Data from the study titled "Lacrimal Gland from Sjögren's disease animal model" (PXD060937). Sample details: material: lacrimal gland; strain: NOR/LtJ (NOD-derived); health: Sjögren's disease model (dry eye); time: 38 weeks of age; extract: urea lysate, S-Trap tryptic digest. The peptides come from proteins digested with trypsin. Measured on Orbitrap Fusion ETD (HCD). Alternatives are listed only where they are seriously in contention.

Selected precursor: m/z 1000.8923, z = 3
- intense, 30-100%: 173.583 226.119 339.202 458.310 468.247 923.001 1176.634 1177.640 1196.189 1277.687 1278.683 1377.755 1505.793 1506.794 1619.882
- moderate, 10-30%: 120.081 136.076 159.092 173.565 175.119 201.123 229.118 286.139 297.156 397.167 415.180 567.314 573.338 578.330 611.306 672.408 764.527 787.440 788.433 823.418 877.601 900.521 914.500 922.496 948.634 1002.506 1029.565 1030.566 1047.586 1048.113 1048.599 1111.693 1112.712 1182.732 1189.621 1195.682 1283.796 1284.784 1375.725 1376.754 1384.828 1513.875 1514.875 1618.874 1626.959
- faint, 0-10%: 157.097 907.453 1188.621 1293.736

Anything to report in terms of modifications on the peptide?
Negative.

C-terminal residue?
R = arginine.

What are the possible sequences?
SPTEPVPQAPALWIETTAYALLHLLLR (99%)

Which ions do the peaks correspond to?
175.12 → y1
877.60 → y7
948.63 → y8
1111.69 → y9
1182.73 → y10
1283.80 → y11
1384.83 → y12
1513.88 → y13
1626.96 → y14
1195.68 → y21++
1293.74 → y23++
286.14 → b3
415.18 → b4
611.31 → b6
907.45 → b9
1188.62 → b12
397.17 → b4-H2O
157.10 → a2
136.08 → immonium Y
159.09 → immonium W
1196.19 → y21++ M+1
1514.88 → y13 M+1

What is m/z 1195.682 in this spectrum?
The peak at m/z 1195.682 is assigned to y21++, which represents the last 21 residues (PQAPALWIETTAYALLHLLLR), charge 2+.

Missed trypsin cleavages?
Zero missed sites.